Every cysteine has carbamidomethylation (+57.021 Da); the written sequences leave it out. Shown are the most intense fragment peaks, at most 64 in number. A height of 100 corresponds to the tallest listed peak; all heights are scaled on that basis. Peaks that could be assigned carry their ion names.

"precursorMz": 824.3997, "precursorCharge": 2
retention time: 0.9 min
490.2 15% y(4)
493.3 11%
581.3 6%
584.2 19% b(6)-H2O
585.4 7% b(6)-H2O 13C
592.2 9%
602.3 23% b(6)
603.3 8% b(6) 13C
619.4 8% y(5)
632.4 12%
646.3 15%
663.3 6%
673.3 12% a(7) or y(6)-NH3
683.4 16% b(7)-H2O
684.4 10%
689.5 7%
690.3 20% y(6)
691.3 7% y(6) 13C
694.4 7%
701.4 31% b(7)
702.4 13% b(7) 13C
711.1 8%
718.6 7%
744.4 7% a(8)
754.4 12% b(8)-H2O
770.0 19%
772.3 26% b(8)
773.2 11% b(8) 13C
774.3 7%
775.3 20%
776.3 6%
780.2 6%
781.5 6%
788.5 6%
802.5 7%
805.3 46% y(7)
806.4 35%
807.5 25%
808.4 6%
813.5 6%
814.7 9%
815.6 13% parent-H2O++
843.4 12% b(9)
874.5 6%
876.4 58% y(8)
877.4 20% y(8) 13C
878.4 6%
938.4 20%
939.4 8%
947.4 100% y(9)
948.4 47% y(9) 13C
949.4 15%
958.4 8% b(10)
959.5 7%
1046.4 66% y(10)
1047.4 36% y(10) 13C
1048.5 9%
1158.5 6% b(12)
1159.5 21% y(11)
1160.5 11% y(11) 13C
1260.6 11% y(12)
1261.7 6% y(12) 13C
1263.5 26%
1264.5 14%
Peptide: VGACTLVAADAETVDR, probability 0.99
Precursor error: -5.2 ppm
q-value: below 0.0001
Stretches of unproven order: V1-C4, T13-R16

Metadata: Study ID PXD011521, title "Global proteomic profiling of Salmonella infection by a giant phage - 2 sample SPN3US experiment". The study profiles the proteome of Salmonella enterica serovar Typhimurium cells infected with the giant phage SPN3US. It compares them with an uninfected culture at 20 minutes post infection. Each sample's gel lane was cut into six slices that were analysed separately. Digestion: trypsin. Spectra from LTQ Orbitrap Velos. MS2 resolution: low (0.5 m/z tolerance).